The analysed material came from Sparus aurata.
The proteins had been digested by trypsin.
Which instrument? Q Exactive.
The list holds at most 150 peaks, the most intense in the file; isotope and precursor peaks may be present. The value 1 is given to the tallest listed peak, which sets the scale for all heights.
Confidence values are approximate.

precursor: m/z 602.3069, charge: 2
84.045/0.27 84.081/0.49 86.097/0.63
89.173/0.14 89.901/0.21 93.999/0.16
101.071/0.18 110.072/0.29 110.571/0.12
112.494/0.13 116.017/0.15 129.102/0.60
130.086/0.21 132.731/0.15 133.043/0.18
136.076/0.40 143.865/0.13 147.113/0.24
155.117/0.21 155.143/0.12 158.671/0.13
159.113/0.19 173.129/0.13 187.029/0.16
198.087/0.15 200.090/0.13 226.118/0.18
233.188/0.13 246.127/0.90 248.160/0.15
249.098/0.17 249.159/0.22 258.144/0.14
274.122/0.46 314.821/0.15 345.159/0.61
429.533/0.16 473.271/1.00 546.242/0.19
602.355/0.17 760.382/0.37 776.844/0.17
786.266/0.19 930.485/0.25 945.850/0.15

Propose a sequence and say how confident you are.
C(cam)LAVATDPQTK
Conf.: high, 99%

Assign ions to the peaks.
84.045: Imm-Q-NH3, 84.081: Imm-K-NH3, 86.097: Imm-L/I, 101.071: Imm-Q, 129.102: y1-H2O, 130.086: y1-NH3, 133.043: a1, 147.113: y1, 226.118: int(PQ), 246.127: a2, 248.160: y2, 274.122: b2, 345.159: b3, 473.271: y4, 760.382: y7, 930.485: y9

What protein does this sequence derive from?
Protein transport protein Sec31A (SEC31A, A0A671WPR0), residues 1373 to 1383.

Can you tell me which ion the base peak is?
The identity of the m/z 473.271 peak is y4: the last 4 residues (PQTK), charge 1+.